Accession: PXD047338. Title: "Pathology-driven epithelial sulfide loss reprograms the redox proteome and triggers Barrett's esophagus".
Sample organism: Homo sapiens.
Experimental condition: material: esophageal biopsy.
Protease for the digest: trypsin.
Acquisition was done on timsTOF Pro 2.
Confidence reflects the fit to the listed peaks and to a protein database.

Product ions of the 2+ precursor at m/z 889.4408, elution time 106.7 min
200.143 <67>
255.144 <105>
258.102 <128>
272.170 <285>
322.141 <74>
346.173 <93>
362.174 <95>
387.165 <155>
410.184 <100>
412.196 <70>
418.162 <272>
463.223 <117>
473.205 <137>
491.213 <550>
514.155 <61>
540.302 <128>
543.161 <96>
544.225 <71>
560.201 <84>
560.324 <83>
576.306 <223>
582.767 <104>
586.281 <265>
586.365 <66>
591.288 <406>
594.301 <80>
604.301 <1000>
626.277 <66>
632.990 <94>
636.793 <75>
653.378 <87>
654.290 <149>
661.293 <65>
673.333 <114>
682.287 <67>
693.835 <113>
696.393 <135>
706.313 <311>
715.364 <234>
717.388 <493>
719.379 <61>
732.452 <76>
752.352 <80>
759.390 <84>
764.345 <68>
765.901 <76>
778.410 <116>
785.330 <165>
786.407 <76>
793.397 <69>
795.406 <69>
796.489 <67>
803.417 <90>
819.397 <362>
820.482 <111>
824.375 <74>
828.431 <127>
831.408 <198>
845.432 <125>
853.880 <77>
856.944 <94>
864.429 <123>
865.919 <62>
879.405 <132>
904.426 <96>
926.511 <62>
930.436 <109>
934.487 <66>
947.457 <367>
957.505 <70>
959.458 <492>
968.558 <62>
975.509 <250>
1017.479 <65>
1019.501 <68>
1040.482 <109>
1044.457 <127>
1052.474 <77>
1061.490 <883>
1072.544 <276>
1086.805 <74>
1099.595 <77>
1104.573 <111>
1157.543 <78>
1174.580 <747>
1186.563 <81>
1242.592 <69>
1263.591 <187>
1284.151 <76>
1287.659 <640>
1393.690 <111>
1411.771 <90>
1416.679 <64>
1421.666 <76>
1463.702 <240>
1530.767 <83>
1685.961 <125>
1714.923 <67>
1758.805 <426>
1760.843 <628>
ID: TM[Oxidation]LELINQLDGFDPR [0.99]
Formula: C77H124N20O26S
Precursor mass error: -2.6 ppm
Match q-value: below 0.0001
Protein: 26S proteasome regulatory subunit 7 (PSMC2, P35998)
Location: 298-312
Order not fixed by the main ion series: T1-L3, G11-D13, P14-R15
Annotated peaks: {"y2": 272.170, "y5": 591.288, "y6": 706.313, "y7": 819.397, "y8": 947.457, "y9": 1061.490, "y10": 1174.580, "y11": 1287.659, "b3": 362.174, "b4": 491.213, "b5": 604.301, "b6": 717.388, "y2-NH3": 255.144, "y8-NH3": 930.436, "y9-NH3": 1044.457, "y10-NH3": 1157.543, "b4-H2O": 473.205, "b5-CH4SO": 540.302, "b5-H2O": 586.281, "a4": 463.223, "a5": 576.306}